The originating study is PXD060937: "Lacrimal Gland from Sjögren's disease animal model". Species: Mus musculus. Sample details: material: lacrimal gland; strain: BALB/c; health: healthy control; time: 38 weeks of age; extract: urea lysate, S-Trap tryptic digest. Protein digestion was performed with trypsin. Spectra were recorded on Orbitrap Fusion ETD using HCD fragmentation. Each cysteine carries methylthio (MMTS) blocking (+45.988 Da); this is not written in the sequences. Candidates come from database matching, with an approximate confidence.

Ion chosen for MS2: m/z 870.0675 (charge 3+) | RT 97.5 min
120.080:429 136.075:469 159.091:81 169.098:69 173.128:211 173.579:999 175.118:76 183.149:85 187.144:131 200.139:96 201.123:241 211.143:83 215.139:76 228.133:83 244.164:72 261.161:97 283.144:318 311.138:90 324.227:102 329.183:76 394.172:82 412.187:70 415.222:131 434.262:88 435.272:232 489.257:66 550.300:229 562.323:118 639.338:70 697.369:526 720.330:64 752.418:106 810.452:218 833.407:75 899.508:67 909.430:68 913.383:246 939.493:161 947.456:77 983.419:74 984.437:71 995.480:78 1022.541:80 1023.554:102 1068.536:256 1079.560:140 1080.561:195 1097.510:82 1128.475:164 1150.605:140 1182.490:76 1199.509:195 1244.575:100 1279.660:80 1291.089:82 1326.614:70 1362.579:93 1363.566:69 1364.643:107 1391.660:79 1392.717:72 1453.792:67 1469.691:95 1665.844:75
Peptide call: SIVDITEVFNQYASQSCDGASLSK
Confidence in the match: high
Modified residues: only the fixed ones | Chemical formula: C110H174N28O41S2 | Explained intensity: 28% | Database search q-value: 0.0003 | From protein: Trichohyalin (Tchh, A0A0B4J1F9)
Fragment matches: [(120.080, "imm(F)"), (136.075, "imm(Y)"), (173.128, "a2+"), (201.123, "b2+"), (329.183, "internal GASL"), (415.222, "b4+"), (434.262, "y4+"), (562.323, "y6+"), (913.383, "y9+"), (1097.510, "y20++"), (1128.475, "y11+"), (1182.490, "y12-NH3+"), (1199.509, "y12+"), (1362.579, "y13+")]